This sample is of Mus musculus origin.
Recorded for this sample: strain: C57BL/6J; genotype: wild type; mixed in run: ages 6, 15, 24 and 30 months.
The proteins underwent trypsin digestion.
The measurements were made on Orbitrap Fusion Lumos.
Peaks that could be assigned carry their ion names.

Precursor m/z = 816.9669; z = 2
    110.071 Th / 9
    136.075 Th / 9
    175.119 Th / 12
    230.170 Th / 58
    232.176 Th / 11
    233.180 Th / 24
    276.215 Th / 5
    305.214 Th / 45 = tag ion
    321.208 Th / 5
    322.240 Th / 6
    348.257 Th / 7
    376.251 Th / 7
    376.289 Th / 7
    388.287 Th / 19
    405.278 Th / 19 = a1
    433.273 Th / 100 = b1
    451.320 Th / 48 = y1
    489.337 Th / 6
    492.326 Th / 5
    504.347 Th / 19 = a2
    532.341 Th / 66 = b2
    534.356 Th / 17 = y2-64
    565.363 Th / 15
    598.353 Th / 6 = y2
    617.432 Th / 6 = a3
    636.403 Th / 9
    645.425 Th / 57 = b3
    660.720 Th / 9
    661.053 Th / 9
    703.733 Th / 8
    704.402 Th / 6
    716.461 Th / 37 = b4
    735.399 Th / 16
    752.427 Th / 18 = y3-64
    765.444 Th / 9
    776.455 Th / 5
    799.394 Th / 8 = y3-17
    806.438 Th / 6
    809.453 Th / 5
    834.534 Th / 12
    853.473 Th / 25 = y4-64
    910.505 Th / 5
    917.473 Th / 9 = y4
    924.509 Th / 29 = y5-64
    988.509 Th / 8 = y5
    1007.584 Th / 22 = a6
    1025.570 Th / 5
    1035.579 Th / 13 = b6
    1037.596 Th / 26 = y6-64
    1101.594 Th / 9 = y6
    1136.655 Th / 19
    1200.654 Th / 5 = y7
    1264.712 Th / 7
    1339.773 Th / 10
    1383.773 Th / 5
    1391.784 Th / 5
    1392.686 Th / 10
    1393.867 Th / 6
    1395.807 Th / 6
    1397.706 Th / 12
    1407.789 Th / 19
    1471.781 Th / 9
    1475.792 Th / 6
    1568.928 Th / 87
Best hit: [+304.2071]-QVLATW[+31.9898]M[+15.9949]K[+304.2071] [probable]
Formula: C61[13C]14H123N13[15N]4O20S | Calculated monoisotopic mass: 1631.9202 Da | Precursor mass error: -0.6 ppm | Intensity explained: 54% | Cleavages seen: 6 of 7 | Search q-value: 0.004 | Source protein: 5'-nucleotidase domain containing 2 (Nt5dc2, A0A2I3BR81) | Location: 454-461 | Protein's organism: Mus musculus | Residues whose order the peaks leave open: T5-W6